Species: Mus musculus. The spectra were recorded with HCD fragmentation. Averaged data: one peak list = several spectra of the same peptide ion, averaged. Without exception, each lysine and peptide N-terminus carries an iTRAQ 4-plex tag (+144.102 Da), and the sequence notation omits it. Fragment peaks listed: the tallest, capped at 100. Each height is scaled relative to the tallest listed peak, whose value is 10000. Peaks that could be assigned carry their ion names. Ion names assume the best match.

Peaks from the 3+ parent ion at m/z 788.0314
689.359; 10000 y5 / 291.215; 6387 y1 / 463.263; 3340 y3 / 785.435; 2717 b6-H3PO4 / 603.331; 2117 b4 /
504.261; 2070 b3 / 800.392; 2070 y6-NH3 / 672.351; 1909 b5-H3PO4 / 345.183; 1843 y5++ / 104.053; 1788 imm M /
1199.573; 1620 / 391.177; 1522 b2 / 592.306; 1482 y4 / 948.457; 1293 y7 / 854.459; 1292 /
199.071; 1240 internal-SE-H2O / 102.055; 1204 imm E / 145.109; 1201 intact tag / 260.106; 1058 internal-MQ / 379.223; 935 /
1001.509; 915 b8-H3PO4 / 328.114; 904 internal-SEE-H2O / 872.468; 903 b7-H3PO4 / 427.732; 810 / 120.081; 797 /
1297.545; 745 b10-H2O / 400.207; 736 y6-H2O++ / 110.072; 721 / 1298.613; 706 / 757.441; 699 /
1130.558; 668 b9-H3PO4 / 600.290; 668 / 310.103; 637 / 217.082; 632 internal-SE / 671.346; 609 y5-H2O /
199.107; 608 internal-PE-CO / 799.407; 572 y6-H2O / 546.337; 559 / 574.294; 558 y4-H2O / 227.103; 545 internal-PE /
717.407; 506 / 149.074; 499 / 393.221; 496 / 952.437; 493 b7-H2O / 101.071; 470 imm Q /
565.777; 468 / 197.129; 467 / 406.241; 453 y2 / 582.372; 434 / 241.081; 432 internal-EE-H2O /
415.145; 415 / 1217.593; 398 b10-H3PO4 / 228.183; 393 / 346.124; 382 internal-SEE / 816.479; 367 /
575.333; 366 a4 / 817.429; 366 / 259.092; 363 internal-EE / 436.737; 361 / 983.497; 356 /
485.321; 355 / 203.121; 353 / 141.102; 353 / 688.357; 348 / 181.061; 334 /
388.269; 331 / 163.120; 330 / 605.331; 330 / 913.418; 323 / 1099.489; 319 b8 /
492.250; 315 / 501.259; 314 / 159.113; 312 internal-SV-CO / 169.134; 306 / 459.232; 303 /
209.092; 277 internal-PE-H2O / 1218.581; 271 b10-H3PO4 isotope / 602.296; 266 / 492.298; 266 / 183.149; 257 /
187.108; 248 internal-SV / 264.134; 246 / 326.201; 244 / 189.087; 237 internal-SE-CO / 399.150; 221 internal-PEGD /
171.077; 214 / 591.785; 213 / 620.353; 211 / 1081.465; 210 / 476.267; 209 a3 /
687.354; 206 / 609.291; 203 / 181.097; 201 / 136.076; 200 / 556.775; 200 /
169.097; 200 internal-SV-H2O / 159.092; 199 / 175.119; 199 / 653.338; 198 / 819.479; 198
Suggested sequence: MDLVS(+79.97)LSEESVMQPEGDK
Certainty: 98%
Mods: phosphorylation on S5
Protein's organism: Mus musculus